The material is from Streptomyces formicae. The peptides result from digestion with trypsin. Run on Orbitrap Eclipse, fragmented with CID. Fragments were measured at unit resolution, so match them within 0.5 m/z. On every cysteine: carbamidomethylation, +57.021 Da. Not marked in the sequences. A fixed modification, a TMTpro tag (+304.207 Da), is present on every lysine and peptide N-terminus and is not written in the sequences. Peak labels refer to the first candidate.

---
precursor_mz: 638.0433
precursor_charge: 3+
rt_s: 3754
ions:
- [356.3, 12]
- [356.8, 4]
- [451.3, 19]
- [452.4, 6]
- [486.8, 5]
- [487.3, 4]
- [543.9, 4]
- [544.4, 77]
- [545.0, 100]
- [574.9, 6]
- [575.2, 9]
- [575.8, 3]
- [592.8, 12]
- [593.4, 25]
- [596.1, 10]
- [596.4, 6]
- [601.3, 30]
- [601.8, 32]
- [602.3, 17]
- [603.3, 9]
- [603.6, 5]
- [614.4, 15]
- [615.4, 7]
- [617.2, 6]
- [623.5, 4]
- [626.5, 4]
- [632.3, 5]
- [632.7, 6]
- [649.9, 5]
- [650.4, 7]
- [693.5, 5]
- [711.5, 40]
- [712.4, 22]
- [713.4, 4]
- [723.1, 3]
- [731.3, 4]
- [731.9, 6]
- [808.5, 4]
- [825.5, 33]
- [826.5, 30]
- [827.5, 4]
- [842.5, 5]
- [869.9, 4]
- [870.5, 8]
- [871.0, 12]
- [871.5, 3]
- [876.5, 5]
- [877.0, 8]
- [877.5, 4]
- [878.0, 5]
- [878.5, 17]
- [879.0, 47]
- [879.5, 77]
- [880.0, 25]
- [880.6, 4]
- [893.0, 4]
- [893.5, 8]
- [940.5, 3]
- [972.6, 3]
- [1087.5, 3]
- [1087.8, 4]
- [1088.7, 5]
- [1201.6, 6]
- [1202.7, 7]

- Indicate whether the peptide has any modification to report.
  No modification to report.

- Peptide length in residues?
  The peptide has 11 residues.

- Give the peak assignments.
  m/z 356.3: y3(2+)
m/z 451.3: y1
m/z 452.4: y1 M+1
m/z 486.8: b6(2+)
m/z 544.4: b7(2+)
m/z 575.2: y7-H2O(2+) or y7-NH3(2+)
m/z 592.8: b8-NH3(2+) or b8-H2O(2+)
m/z 596.4: y2-H2O
m/z 601.8: b8(2+)
m/z 614.4: y2
m/z 615.4: y2 M+1
m/z 649.9: b9(2+)
m/z 693.5: y3-H2O
m/z 711.5: y3
m/z 712.4: y3 M+1
m/z 808.5: y4-NH3
m/z 825.5: y4
m/z 940.5: y5
m/z 972.6: b6
m/z 1087.8: b7
m/z 1201.6: b8

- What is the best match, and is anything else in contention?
  RTSPLLDNPYK (0.99)

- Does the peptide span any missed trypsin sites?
  1, located after R1.

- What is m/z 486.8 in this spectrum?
  The peak at m/z 486.8 is assigned to b6(2+), which represents the first 6 residues (RTSPLL), charge 2+.